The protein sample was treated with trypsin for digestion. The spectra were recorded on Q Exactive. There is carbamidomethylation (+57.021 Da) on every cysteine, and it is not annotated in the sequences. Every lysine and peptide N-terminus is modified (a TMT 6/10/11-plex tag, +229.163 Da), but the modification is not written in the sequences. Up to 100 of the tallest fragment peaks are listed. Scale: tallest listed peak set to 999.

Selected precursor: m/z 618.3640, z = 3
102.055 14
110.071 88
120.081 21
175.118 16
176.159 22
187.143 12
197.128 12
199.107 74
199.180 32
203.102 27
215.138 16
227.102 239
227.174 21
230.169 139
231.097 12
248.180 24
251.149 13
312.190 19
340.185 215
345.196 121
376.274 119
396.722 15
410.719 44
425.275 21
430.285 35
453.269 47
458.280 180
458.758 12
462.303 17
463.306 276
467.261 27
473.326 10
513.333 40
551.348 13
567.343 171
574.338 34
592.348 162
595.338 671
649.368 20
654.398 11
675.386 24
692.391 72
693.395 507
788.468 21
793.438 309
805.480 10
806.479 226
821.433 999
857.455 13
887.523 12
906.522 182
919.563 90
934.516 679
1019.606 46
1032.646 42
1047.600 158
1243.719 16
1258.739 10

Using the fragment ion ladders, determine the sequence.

The precursor ion (m/z 618.3640, charge 3+) has a neutral mass of 1852.070 Da.

Starting from water plus a proton (19.018), the y series reads from the C-terminus:
y1 376.274: +357.256 = K(+229.16)
y2 463.306: +87.032 = S
y3 592.348: +129.042 = E
y4 693.395: +101.047 = T
y5 806.479: +113.084 = L/I
y6 919.563: +113.084 = L/I
y7 1032.646: +113.083 = L/I
y9 1258.739: +226.093 = a gap, perhaps E + P
From: last y ion; to: whole peptide (MH+); difference: 594.34 = unidentified residues

The b-ion series, read from the N-terminus, with a start of 1.007 (one proton):
b1 345.196: +344.189 = D with the terminal +229.16
b2 458.280: +113.084 = L/I
b3 595.338: +137.058 = H
b4 692.391: +97.053 = P
b5 821.433: +129.042 = E
b6 934.516: +113.083 = L/I
b7 1047.600: +113.084 = L/I

The matched sequence, DLHPELLITESK, has a theoretical mass of 1852.071 Da. The ladders do not distinguish L from I.

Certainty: 0.99
Explained peaks: 821.433 [b5] | 934.516 [b6] | 595.338 [b3] | 693.395 [y4] | 793.438 [a5] | 463.306 [y2] | 227.102 [int PE] | 806.479 [y5] | 340.185 [int PEL] | 906.522 [a6] | 458.280 [b2] | 567.343 [a3] | 592.348 [y3] | 1047.600 [b7] | 230.169 [cleaved tag] | 345.196 [b1] | 376.274 [y1] | 919.563 [y6] | 110.071 [immonium H] | 199.107 [int PE-CO] | 692.391 [b4] | 453.269 [int PELL] | 1019.606 [a7] | 1032.646 [y7] | 430.285 [a2] | 574.338 [y3-H2O] | 199.180 [int LL-CO] | 203.102 [int TE-CO] | 675.386 [y4-H2O] | 227.174 [int LL] | 788.468 [y5-H2O] | 215.138 [int IT] | 1243.719 [b9-H2O] | 102.055 [immonium E] | 251.149 [int LH] | 231.097 [int TE] | 458.758 [b6-H2O++] | 197.128 [int IT-H2O] | 187.143 [int IT-CO] | 1258.739 [y9]